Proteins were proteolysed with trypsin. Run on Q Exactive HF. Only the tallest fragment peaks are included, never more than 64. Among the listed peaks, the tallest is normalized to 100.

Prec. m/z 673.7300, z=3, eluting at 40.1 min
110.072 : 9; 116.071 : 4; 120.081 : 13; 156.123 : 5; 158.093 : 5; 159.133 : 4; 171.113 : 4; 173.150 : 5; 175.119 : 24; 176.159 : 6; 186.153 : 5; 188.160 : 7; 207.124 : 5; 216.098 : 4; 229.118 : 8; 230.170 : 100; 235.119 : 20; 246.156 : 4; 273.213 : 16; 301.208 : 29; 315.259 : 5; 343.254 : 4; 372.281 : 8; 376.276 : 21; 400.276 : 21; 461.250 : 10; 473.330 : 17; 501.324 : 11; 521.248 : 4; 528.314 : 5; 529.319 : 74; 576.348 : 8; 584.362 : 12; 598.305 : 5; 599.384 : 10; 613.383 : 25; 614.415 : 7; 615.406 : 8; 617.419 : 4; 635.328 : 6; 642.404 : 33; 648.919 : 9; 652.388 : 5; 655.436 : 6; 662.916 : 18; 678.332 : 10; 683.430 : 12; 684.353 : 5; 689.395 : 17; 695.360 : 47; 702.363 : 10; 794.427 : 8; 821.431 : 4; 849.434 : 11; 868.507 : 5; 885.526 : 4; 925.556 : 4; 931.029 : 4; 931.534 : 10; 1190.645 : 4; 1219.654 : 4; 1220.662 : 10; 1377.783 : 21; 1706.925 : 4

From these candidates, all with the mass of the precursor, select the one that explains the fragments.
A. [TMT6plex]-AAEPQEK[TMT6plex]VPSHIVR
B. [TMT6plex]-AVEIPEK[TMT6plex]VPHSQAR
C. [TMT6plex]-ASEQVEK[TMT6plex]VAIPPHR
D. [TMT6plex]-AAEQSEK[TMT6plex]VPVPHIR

Answer: B

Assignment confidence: 0.99
Interpreted peaks:
175.119: y1
246.156: y2
461.250: y4
598.305: y5
695.360: y6
794.427: y7
576.348: y8^2+
1377.783: y10
689.395: y10^2+
301.208: b1
400.276: b2
529.319: b3
642.404: b4
868.507: b6
613.383: b7^2+
662.916: b8^2+
158.093: y1-NH3
678.332: y6-NH3
273.213: a1
372.281: a2
501.324: a3
207.124: int. PH-CO
216.098: int. SQ
229.118: int. VE
235.119: int. PH
521.248: int. PHSQA
584.362: int. PEK[TMT6plex]
683.430: int. PEK[TMT6plex]V
110.072: imm(H)
230.170: whole tag